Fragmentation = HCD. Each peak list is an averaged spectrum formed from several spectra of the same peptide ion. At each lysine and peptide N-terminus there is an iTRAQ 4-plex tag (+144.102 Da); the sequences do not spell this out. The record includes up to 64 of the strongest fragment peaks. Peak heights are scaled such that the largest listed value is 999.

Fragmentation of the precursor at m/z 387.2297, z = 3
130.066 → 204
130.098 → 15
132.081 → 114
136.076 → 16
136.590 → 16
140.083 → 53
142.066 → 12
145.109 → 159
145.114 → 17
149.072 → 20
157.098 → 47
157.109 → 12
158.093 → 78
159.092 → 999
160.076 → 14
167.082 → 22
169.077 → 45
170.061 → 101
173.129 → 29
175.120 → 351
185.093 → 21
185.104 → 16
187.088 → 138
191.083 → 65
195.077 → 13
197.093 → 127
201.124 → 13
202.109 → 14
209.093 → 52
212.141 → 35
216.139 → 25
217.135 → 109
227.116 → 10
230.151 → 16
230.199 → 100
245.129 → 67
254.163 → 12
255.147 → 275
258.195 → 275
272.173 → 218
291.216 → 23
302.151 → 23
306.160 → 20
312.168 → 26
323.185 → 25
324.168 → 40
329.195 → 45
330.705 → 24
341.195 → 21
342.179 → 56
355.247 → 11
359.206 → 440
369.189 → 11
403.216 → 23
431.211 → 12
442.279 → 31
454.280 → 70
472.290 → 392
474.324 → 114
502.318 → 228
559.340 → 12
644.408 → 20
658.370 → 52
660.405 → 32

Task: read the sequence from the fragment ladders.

The precursor, m/z 387.2297 with charge state 3+, has neutral mass 1158.667 Da.

From a start of water plus a proton (19.018), the y ions read from the C-terminal end:
y1 175.120: +156.102 = R
y2 272.173: +97.053 = P
y3 359.206: +87.033 = S
y4 472.290: +113.084 = L/I
y5 658.370: +186.080 = W
From the last y ion up to MH+: 501.30 = a gap that this step does not resolve

b ions read from the N-terminal end; the starting point is a proton (1.007):
b1 258.195: +257.188 = L/I with the terminal +144.10
b2 355.247: +97.052 = P
b3 502.318: +147.071 = F

The assignment is LPFWLSPR, and calculation gives its mass as 1158.667 Da. Telling L from I takes more than these masses.

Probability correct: 99%
Peak labels: y1 (175.12), y2 (272.17), y2(2+) (136.59), y3 (359.21), y4 (472.29), y5 (658.37), b1 (258.20), b2 (355.25), b3 (502.32), y1-H2O (157.11), y1-NH3 (158.09), y2-H2O (254.16), y2-NH3 (255.15), y3-H2O (341.20), y3-NH3 (342.18), y4-H2O (454.28), a1 (230.20), a3 (474.32), SP-CO internal (157.10), SP-H2O internal (167.08), LS-CO internal (173.13), SP internal (185.09), LS internal (201.12), PF-CO internal (217.14), PF internal (245.13), PFW internal (431.21), imm W (159.09), tag ion (145.11)